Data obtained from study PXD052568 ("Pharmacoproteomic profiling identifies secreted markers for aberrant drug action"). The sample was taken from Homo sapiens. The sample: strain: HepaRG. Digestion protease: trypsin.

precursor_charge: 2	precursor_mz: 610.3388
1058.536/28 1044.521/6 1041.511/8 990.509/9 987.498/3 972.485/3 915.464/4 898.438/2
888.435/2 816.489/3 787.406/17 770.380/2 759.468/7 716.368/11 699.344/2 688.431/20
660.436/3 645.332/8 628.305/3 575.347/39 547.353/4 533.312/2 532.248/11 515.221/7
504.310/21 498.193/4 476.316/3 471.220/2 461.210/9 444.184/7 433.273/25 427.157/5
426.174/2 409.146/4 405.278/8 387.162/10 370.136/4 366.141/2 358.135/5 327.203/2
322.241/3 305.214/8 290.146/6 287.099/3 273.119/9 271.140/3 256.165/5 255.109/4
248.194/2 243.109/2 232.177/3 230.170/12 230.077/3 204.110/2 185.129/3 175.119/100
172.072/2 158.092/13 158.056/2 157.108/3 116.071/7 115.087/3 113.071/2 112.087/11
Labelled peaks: 175.12 y1 +R, 290.15 y2 +D, 461.21 y4 +GN, 532.25 y5 +A, 645.33 y6 +L, 716.37 y7 +A, 787.41 y8 +A, 433.27 b1 +[+304.2071]-Q, 504.31 b2 +A, 575.35 b3 +A, 688.43 b4 +L, 759.47 b5 +A, 816.49 b6 +G, 157.11 y1-H2O, 158.09 y1-NH3, 273.12 y2-NH3, 387.16 y3-NH3, 444.18 y4-NH3, 515.22 y5-NH3, 628.31 y6-NH3, 699.34 y7-NH3, 770.38 y8-NH3, 405.28 a1, 476.32 a2, 547.35 a3, 660.44 a4, 172.07 internal-GN, 185.13 internal-AL, 230.08 internal-ND, 243.11 internal-AGN, 256.17 internal-AAL, 287.10 internal-GND, 327.20 internal-AALA, 358.14 internal-AGND, 112.09 imm R-NH3, 305.21 cleaved tag
Best hit: [+304.2071]-QAALAGNDR
Estimated probability: 0.99
Modified residues: a TMTpro tag on the N-terminus; Formula: C44[13C]7H87N15[15N]2O17; Theoretical neutral mass: 1218.6641 Da; Explained intensity: 75%; Taxon: Homo sapiens; Neutral mass: 1218.663 Da; Order taken from the database: none